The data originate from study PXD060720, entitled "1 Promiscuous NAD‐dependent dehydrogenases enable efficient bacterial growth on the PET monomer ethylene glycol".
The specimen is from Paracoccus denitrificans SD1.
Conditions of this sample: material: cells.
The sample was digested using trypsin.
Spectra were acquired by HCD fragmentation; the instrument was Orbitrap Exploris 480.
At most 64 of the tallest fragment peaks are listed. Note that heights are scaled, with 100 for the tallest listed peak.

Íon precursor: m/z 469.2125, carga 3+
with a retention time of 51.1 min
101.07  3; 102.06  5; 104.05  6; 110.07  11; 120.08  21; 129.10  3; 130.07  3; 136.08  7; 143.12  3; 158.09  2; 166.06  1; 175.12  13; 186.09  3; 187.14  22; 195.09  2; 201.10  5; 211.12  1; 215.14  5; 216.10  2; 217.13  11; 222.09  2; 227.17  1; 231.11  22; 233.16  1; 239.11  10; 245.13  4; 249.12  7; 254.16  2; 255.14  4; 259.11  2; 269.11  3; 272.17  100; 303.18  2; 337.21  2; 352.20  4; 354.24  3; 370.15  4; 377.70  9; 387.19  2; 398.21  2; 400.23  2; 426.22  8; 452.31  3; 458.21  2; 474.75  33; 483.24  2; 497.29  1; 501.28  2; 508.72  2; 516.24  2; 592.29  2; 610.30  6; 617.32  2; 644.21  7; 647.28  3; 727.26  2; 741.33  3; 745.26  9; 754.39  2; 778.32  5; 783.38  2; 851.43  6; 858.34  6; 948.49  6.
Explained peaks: 175.12 = y1, 272.17 = y2, 387.19 = y3, 516.24 = y4, 647.28 = y5, 778.32 = y6, 508.72 = y8²⁺, 158.09 = y1-NH3, 254.16 = y2-H2O, 255.14 = y2-NH3, 259.11 = b2-H2O, 610.30 = b5-H2O, 741.33 = b6-H2O, 102.06 = a1, 249.12 = a2, 211.12 = internal TH-CO, 239.11 = internal TH, 269.11 = internal HM, 352.20 = internal LTH, 370.15 = internal THM, 483.24 = internal LTHM, 104.05 = imm. M, 110.07 = imm. H, 120.08 = imm. F
Call: EFLTHMMEDPR
Confidence in the match: 99%
Mods: none
Chemical formula: C60H92N16O19S2
Theoretical neutral mass: 1404.6166 Da
Error: -0.7 ppm
Intensity explained: 51%
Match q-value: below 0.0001
Taxon: Paracoccus denitrificans
Measured neutral mass: 1404.616 Da
Order not fixed by the main ion series: E1-L3, T4-H5
Apparently also in the isolation window: TLPFPPHEEIAR, charge 3, m/z 469.58; its peaks: 215.14 = b2, 617.32 = y5, 754.39 = y6, 851.43 = y7, 948.49 = y8